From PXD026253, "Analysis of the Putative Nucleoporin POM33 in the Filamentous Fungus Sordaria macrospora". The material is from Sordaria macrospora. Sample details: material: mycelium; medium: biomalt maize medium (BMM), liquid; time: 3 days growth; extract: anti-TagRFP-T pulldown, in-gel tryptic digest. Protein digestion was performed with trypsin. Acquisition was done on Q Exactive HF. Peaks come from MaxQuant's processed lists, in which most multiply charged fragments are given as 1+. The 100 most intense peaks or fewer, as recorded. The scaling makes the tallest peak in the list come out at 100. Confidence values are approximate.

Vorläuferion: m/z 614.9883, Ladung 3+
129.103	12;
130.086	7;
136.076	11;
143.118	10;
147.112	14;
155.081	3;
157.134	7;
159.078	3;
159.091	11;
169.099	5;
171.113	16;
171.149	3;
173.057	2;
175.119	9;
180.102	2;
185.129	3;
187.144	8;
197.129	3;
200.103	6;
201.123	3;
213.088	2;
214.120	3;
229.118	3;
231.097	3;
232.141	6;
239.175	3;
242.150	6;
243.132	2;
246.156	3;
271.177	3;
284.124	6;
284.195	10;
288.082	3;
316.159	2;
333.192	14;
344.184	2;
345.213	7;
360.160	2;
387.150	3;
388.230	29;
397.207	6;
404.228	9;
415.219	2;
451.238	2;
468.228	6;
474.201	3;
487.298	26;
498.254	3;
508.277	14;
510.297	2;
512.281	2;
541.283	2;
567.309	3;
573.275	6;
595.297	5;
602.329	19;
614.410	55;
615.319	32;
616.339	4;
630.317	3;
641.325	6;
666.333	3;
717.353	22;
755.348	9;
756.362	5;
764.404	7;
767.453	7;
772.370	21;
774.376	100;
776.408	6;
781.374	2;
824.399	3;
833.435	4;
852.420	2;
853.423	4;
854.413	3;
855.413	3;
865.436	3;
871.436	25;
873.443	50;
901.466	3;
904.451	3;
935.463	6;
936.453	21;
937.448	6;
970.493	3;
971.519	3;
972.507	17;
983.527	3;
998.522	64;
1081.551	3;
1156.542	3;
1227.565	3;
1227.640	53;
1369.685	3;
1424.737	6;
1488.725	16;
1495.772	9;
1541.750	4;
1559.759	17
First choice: AAGVNVEMVVVGDDVGVGR - very likely
Modified residues: none
Monoisotopic mass: 1841.9305 Da
Intensity explained: 39%
Bonds covered: 13 of 18
Organism: Sordaria macrospora
Precursor neutral mass: 1841.943 Da
Explained peaks: 175.12 y_1, 232.14 y_2, 388.23 y_4, 487.30 y_5, 602.33 y_6, 717.35 y_7, 774.38 y_8, 873.44 y_9, 972.51 y_10, 666.33 y_13 2+, 200.10 b_3, 512.28 b_6, 641.33 b_7, 772.37 b_8, 871.44 b_9, 970.49 b_10, 756.36 y_8-H2O, 853.42 b_9-H2O, 854.41 b_9-NH3, 173.06 int. GD, 201.12 int. VE-CO, 214.12 int. VN, 229.12 int. VE, 288.08 int. GDD, 360.16 int. VEM, 387.15 int. VGDD, 474.20 int. NVEM, 855.41 b_9-NH3 iso1